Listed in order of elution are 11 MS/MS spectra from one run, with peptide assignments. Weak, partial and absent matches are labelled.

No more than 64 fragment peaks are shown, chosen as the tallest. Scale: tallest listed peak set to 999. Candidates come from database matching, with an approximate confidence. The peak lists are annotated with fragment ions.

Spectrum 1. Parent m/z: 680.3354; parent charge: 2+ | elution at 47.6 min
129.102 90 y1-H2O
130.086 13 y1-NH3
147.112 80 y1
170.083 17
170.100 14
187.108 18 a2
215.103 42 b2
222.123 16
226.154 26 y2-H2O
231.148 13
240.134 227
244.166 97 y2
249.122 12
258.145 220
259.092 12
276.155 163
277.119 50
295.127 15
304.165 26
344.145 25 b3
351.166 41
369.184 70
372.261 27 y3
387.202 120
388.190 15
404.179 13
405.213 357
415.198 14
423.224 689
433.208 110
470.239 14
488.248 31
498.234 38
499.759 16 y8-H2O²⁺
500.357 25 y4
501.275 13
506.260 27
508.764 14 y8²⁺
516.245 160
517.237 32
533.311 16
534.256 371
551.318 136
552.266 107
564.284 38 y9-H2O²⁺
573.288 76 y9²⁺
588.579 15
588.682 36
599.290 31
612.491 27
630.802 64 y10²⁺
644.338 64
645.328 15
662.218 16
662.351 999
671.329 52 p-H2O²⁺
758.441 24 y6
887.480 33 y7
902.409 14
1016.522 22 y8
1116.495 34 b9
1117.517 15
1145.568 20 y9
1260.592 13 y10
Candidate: VDEEEEEKKPK 90%

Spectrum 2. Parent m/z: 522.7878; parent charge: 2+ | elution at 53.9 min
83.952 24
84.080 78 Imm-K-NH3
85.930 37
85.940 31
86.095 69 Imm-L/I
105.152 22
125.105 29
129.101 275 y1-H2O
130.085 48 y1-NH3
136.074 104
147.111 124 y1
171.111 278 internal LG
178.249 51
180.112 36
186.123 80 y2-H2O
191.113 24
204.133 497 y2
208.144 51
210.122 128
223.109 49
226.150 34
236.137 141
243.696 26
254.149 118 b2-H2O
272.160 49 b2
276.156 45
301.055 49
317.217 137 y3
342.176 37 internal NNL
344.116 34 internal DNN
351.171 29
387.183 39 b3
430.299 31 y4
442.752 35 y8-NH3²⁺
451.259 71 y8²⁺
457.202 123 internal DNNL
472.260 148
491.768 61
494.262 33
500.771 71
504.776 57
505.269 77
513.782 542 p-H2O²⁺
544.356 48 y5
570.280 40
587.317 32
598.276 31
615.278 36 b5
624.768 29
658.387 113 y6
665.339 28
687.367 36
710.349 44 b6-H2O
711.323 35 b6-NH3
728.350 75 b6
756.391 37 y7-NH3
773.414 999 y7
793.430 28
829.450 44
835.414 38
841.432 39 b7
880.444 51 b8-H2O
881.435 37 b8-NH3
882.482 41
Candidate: [+42.0106]-TKDNNLLGK 85%

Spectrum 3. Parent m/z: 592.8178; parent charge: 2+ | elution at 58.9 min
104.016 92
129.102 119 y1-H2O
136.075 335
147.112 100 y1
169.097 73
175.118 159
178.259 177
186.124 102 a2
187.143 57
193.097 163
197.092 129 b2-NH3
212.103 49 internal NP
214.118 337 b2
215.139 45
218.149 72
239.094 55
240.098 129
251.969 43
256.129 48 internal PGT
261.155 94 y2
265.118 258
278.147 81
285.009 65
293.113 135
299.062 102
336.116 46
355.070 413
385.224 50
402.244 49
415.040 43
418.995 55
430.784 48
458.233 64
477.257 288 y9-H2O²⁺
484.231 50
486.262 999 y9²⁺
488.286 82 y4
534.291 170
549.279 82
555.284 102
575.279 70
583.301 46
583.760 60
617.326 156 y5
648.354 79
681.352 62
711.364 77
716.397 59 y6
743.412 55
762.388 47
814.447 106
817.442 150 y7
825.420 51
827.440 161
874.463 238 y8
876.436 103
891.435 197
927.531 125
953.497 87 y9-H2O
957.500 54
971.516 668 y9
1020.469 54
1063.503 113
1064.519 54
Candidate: VNPGTVENLNK 99%

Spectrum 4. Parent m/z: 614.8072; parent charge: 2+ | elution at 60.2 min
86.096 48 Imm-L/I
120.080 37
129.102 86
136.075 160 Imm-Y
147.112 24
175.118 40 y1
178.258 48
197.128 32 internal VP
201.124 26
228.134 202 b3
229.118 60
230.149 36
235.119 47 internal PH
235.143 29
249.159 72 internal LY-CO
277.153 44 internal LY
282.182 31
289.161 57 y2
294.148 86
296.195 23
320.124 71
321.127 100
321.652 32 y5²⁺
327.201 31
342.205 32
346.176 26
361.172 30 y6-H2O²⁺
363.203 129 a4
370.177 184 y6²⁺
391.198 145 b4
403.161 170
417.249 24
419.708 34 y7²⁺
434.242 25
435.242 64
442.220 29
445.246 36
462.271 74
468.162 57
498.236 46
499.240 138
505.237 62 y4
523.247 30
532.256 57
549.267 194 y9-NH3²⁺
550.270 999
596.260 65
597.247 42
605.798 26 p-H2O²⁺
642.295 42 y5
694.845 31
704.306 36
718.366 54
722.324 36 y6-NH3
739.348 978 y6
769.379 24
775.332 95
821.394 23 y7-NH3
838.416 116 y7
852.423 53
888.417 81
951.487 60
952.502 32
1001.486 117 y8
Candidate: GGLYVPHSENR 99%

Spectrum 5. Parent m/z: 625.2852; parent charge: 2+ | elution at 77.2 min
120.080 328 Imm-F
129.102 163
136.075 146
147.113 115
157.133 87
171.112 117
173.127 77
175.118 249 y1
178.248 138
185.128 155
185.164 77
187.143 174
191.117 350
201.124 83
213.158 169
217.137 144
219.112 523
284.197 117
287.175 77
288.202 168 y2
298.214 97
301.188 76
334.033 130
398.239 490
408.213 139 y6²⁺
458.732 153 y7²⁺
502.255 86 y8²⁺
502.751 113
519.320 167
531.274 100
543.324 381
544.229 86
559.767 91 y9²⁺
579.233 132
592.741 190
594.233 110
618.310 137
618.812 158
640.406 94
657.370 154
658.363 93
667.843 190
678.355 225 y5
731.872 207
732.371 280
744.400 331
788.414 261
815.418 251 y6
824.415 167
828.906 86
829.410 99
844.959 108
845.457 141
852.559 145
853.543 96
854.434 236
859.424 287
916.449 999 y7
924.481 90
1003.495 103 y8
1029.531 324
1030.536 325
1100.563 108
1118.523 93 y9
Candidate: MDSTHFNEIR 99%

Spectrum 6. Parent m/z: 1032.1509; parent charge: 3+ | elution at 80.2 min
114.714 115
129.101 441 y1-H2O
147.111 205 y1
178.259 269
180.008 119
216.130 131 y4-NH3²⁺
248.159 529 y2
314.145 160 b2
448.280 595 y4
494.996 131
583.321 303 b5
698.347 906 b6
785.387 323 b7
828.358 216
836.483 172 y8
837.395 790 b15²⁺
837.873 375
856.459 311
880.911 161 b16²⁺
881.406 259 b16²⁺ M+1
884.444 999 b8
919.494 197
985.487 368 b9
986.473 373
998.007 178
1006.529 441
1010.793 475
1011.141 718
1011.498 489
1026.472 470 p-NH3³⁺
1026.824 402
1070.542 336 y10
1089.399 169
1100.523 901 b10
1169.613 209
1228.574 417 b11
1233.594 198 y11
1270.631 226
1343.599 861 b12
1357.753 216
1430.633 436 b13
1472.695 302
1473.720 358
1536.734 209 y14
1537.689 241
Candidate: [+42.0106]-RDGVLDSVTDQDSKDSTYSM[+15.9949]SSTLSLTK 75%

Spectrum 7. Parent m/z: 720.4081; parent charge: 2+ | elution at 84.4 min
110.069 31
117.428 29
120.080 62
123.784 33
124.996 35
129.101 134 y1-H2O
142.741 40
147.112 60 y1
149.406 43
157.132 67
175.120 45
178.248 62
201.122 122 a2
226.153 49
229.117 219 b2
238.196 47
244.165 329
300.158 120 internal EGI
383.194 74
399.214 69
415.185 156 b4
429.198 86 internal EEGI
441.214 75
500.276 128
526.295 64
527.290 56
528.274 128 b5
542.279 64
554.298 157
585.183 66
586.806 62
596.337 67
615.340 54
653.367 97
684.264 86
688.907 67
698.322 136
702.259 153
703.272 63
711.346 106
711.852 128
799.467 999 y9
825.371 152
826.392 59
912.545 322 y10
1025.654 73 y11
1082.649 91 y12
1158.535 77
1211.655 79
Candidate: VEEGILPGGGTALVK 90%

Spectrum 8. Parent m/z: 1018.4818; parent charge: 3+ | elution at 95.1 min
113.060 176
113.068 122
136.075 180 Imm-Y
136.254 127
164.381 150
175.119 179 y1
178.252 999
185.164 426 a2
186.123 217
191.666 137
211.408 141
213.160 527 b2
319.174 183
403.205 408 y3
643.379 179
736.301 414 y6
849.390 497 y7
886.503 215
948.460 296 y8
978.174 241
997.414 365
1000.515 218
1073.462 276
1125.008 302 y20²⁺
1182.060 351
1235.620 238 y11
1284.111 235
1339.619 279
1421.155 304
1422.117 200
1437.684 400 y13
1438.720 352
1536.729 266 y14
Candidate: VLYDAELSQMQTHVSDTSVVLSMDNNR at M+1 60%; else VLYDAELSQMQ[+0.9840]THVSDTSVVLSMDNNR 15%; else VLYDAELSQ[+0.9840]MQTHVSDTSVVLSMDNNR 15%

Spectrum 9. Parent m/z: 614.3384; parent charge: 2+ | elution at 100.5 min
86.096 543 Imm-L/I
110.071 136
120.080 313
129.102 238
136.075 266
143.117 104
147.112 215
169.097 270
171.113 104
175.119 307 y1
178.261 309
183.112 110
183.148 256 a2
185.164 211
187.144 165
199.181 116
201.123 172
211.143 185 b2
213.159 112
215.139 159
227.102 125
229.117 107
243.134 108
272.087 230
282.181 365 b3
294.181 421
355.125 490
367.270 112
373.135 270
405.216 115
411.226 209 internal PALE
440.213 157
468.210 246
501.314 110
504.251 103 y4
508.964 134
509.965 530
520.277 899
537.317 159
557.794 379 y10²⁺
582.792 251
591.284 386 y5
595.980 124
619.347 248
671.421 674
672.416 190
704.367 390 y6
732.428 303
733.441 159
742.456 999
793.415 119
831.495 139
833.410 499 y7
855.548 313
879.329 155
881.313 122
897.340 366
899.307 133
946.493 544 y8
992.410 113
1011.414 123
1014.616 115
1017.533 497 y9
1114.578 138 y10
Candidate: LPALEISNQSR 99%

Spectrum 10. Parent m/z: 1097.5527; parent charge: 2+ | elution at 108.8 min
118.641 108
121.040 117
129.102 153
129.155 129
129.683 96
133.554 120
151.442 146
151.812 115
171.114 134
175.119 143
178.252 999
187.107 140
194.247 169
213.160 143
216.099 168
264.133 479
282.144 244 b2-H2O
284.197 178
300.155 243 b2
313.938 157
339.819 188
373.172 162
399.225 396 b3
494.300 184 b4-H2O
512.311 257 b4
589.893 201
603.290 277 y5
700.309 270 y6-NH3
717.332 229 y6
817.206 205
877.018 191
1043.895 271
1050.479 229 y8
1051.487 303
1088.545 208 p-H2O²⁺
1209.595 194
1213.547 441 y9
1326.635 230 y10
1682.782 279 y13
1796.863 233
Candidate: EK[+42.0106]VLLDQIYWFNHFSNV 55%; else [+42.0106]-EKVLLDQIYWFNHFSNV 35%
Localization is not certain.

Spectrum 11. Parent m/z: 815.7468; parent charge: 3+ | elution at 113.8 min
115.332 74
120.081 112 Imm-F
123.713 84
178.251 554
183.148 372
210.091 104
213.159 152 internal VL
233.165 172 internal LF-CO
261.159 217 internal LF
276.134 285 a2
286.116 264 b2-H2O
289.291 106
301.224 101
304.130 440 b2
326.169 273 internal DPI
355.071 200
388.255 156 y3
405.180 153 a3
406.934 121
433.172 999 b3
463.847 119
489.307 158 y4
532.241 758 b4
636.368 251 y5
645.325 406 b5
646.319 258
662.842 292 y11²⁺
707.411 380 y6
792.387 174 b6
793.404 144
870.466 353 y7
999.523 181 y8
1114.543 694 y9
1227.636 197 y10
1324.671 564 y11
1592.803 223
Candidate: [+42.0106]-NFEVLFLTDPIDEYAFTQLK 90%

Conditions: Recorded for this sample: organism: Saccharomyces cerevisiae. Peptides were produced with trypsin as the protease. Fragmentation mode: HCD.